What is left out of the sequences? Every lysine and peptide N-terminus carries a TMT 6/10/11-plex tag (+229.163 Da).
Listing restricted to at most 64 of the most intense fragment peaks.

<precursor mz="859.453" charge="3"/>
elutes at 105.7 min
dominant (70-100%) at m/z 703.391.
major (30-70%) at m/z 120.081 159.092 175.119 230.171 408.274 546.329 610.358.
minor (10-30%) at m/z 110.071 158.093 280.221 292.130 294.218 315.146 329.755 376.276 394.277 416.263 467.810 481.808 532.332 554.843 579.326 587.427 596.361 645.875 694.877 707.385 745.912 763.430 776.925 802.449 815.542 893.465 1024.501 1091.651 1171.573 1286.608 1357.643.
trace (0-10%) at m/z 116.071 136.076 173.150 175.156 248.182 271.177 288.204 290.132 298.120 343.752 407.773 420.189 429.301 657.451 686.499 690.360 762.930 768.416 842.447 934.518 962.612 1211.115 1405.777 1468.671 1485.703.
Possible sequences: {"KVEFEQADFMWQYQLR": "99%"}
Intensity explained: 74% | Backbone bonds with an ion: 15 of 15 | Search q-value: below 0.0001 | Measured neutral mass: 2575.337 Da
Ions assigned: 120.081 (imm(F)), 136.076 (imm(Y)), 158.093 (y1-NH3), 159.092 (imm(W)), 175.119 (y1), 230.171 (whole tag), 271.177 (y2-NH3), 288.204 (y2), 292.130 (internal-QY), 294.218 (b1++), 315.146 (internal-WQ), 343.752 (b2++), 408.274 (b3++), 416.263 (y3), 420.189 (internal-QYQ), 481.808 (b4++), 546.329 (b5++), 579.326 (y4), 587.427 (b1), 610.358 (b6++), 645.875 (b7++), 686.499 (b2), 690.360 (y5-NH3), 694.877 (b8-NH3++), 703.391 (b8++), 707.385 (y5), 768.416 (b9-NH3++), 776.925 (b9++), 815.542 (b3), 842.447 (b10++), 893.465 (y6), 962.612 (b4), 1024.501 (y7), 1091.651 (b5), 1171.573 (y8), 1286.608 (y9), 1357.643 (y10), 1405.777 (b8), 1468.671 (y11-NH3), 1485.703 (y11)

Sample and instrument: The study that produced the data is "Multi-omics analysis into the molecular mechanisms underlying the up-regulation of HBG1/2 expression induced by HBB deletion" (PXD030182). Sample species: Homo sapiens. The sample: strain: HUDEP2; material: cells; mixed conditions: wild type and HBB knockout. Protein cleavage by trypsin. The mass spectrometer used was LTQ Orbitrap, with HCD as the fragmentation method.